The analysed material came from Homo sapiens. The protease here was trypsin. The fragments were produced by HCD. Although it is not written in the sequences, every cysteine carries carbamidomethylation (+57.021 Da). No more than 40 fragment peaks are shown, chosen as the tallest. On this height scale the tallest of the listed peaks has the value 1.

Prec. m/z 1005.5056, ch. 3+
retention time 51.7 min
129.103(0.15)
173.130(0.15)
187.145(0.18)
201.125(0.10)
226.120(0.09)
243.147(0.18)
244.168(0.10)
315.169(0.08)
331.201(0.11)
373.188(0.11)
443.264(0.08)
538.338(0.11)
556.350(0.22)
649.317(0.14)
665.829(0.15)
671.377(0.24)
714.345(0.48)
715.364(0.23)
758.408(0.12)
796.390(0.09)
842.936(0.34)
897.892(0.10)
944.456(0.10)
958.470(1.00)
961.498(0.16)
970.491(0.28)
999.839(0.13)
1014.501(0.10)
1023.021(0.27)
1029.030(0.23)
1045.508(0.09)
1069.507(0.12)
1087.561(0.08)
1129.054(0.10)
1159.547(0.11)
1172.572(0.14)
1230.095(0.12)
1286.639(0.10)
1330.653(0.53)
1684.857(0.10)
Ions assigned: 244.168 is y2; 331.201 is y3; 714.345 is y7; 958.470 is y9; 1330.653 is y12; 665.829 is y12++; 1023.021 is y18++; 1129.054 is y20++; 1172.572 is y21++; 1230.095 is y22++; 1286.639 is y23++; 201.125 is b2; 315.169 is b3; 443.264 is b4; 556.350 is b5; 671.377 is b6; 758.408 is b7; 970.491 is b9; 1684.857 is b15; 842.936 is b15++; 1029.030 is b18++; 129.103 is y1-H2O; 1069.507 is y10-NH3; 1014.501 is y18-NH3++; 538.338 is b5-H2O; 173.130 is a2; 999.839 is precursor-NH3+++; 226.120 is int. QP; 243.147 is int. NK; 373.188 is int. PFQ
Best match: SINKLDSPDPFKLNDPFQPFPGNDSPK
Assignment confidence: very likely
Mods: none
Molecular formula: C137H204N34O43
Explained intensity: 82%
Source protein: Epidermal growth factor receptor substrate 15 (EPS15, P42566)
Position in protein: 790-816
Protein's organism: Homo sapiens
Observed mass: 3013.495 Da